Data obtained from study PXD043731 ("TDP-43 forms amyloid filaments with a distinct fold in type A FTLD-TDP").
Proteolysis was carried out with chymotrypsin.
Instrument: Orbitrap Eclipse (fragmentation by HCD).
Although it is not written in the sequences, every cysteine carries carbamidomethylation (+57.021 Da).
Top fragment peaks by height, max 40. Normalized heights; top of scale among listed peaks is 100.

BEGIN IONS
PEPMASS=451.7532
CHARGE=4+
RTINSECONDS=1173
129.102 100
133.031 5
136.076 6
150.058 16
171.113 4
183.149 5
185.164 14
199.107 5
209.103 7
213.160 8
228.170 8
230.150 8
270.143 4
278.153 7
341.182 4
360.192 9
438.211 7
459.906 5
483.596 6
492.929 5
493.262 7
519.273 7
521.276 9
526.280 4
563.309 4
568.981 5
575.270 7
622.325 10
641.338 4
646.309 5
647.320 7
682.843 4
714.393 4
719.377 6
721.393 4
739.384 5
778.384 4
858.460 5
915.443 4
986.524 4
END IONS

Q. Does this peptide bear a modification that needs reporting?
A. Modifications to report: none.

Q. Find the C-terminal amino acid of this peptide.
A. The residue is methionine (M).

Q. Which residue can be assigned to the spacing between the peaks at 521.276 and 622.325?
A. The peaks are 101.049 apart, matching threonine (T) with residue mass 101.048.

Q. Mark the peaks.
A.
| m/z | ion |
|---|---|
| 150.06 | y1 |
| 278.15 | y2 |
| 521.28 | y5 |
| 622.33 | y6 |
| 719.38 | y7 |
| 360.19 | y7++ |
| 647.32 | y12++ |
| 682.84 | y13++ |
| 739.38 | y14++ |
| 493.26 | y14+++ |
| 526.28 | y15+++ |
| 568.98 | y16+++ |
| 228.17 | b2 |
| 270.14 | int PTA |
| 341.18 | int PTAA |
| 438.21 | int HGKD |

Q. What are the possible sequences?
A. VKVIAHGKDHPTAATKM (99%)

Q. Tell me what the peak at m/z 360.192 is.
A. The annotation at m/z 360.192 is y7++, which stands for the last 7 residues (PTAATKM), charge 2+.